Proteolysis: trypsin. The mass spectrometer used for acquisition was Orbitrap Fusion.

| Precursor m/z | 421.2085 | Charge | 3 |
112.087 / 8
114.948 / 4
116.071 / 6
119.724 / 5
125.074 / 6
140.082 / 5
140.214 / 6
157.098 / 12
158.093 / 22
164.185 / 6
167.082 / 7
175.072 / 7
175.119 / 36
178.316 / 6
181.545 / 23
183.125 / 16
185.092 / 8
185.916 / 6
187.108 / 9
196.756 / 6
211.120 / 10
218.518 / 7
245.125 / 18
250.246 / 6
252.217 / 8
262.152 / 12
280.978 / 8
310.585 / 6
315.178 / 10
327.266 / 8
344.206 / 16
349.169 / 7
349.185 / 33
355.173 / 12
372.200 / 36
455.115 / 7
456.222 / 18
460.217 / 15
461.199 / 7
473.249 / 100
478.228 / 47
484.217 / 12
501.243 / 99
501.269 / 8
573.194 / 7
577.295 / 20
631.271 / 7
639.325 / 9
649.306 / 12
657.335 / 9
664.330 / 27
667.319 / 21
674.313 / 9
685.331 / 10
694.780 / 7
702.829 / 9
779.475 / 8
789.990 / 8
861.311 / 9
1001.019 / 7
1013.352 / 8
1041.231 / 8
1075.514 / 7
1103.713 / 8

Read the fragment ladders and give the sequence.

The precursor ion (m/z 421.2085, charge 3+) has a neutral mass of 1260.604 Da.

From a start of water plus a proton (19.018), the y ions read from the C-terminal end:
y1 175.119: +156.101 = R
y2 262.152: +87.033 = S
y3 349.185: +87.033 = S
y4 478.228: +129.043 = E
y5 577.295: +99.067 = V
y6 664.330: +87.035 = S
Beyond the last y ion, up to the whole peptide (MH+): 597.28 = an unassigned stretch

The b-ion series, read from the N-terminus, with a start of 1.007 (one proton):
b? 315.178: +314.171 = an unassigned stretch
b? 372.200: +57.022 = G
b? 501.243: +129.043 = E
b? 685.331: +184.088 = maybe P + S; order not shown

Between the cleavages of b 501.243 and y 664.330, by the precursor mass: 97.05 = P

From these steps alone: (314.171 Da)GEPSVESSR.

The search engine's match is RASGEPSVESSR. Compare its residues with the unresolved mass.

314.171: RAS, 314.170 by calculation
The peptide's calculated mass is 1260.606 Da.

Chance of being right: 0.99
Annotation: 175.119: y1; 262.152: y2; 349.185: y3; 478.228: y4; 577.295: y5; 664.330: y6; 315.178: b3; 158.093: b3 2+; 372.200: b4; 501.243: b5; 685.331: b7; 245.125: y2-NH3; 460.217: y4-H2O; 461.199: y4-NH3; 211.120: b2-NH3; 355.173: b4-NH3; 484.217: b5-NH3; 667.319: b7-H2O; 344.206: a4; 473.249: a5; 657.335: a7; 157.098: internal-PS-CO; 167.082: internal-PS-H2O; 175.072: internal-SS; 185.092: internal-PS; 187.108: internal-SV; 112.087: imm R-NH3